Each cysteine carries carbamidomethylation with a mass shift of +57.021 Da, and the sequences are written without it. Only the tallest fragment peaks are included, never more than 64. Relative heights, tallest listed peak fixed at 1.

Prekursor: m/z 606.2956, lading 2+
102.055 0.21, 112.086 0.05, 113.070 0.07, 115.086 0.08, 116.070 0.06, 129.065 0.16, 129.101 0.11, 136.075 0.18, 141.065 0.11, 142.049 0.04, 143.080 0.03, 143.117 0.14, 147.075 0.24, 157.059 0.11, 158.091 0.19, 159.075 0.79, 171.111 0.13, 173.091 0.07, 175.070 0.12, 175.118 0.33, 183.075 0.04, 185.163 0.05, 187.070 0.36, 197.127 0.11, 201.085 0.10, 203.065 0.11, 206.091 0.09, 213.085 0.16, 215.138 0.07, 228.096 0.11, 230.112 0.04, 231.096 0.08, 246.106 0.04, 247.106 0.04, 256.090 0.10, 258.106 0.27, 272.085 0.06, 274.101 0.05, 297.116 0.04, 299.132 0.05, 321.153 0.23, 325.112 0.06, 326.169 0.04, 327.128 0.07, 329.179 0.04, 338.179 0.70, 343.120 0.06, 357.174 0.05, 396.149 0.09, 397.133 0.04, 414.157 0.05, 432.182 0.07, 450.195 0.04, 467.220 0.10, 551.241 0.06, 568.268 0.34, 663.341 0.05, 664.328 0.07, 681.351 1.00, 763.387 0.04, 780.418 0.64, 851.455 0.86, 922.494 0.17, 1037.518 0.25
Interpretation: SSN(deam)AAVLTEYR (very high)
Modifications: deamidation on N3
Elemental formula: C51H82N14O20
Explained intensity: 84%
Bond coverage: 9 of 10
Source protein: Large ribosomal subunit protein uL10 (rplJ, P41103)
Residues: 19-29
Species: Streptomyces coelicolor
Precursor neutral mass: 1210.577 Da
Residues the ladder does not order: none
Annotation: Imm-E 102.06, Imm-R-17 112.09, internal AA-28 115.09, Imm-Y 136.08, internal AA 143.08, internal AV-28 143.12, a2 147.08, b2-18 157.06, y1-17 158.09, internal N(deam)A-28 159.08, internal AV 171.11, b2 175.07, y1 175.12, internal N(deam)A 187.07, internal LT-18 197.13, internal SN(deam) 203.07, internal TE-18 213.09, internal LT 215.14, internal TE 231.10, internal SN(deam)A-18 256.09, internal N(deam)AA 258.11, b3-18 272.09, internal SN(deam)A 274.10, y2-17 321.15, y2 338.18, b4-18 343.12, internal N(deam)AAV 357.17, b5-18 414.16, y3-17 450.20, y3 467.22, y4-17 551.24, y4 568.27, y5-18 663.34, y5-17 664.33, y5 681.35, y6-17 763.39, y6 780.42, y7 851.46, y8 922.49, y9 1037.52

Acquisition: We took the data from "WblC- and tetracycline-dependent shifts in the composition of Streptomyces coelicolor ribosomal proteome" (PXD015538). In terms of species, the sample is from Streptomyces coelicolor A3(2). Conditions of this sample: strain: A3(2); material: 70S ribosome fraction; genotype: wild type; treatment: untreated. Enzyme: trypsin. The instrument was Q Exactive, and the fragmentation method was HCD.